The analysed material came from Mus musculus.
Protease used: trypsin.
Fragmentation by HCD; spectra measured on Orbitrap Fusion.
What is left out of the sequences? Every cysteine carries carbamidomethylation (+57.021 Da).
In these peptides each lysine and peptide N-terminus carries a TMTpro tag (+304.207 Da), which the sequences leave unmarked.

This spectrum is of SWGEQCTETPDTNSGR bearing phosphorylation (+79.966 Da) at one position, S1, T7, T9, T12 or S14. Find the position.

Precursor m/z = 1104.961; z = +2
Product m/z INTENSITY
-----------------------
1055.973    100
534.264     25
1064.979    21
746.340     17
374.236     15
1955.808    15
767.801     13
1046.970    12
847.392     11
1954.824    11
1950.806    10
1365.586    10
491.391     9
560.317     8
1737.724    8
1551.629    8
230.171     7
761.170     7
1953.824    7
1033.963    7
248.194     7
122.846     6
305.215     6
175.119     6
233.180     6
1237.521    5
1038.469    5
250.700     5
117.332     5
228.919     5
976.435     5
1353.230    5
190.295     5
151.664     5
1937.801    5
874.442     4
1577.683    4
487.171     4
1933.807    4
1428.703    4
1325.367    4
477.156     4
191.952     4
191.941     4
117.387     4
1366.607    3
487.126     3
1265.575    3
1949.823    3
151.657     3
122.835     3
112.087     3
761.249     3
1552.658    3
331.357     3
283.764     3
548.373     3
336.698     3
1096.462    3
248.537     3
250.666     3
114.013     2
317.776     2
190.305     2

S1 is the site: S[+79.9663]WGEQCTETPDTNSGR. The signal assigned to y11+ at 1237.521, y14+ at 1551.629 and y15+ at 1737.724 is compatible with S1 and not with T7. y8+ at 847.392, y14+ at 1551.629 and y15+ at 1737.724: consistent with S1, not with T9. S1 fits y5+ at 534.264, y7+ at 746.340 and y8+ at 847.392; the alternative, T12, fails to.

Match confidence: 0.99
Marked peaks: 112.087 [imm(R-NH3)] | 175.119 [y1+] | 305.215 [tag ion] | 534.264 [y5+] | 560.317 [b2-H3PO4+] | 746.340 [y7+] | 767.801 [y14-NH3++] | 847.392 [y8+] | 874.442 [b5-H3PO4+] | 976.435 [y9+] | 1055.973 [parent-H3PO4++] | 1096.462 [parent-NH3++] | 1237.521 [y11+] | 1365.586 [y12+] | 1551.629 [y14+] | 1577.683 [b11-H3PO4+] | 1737.724 [y15+]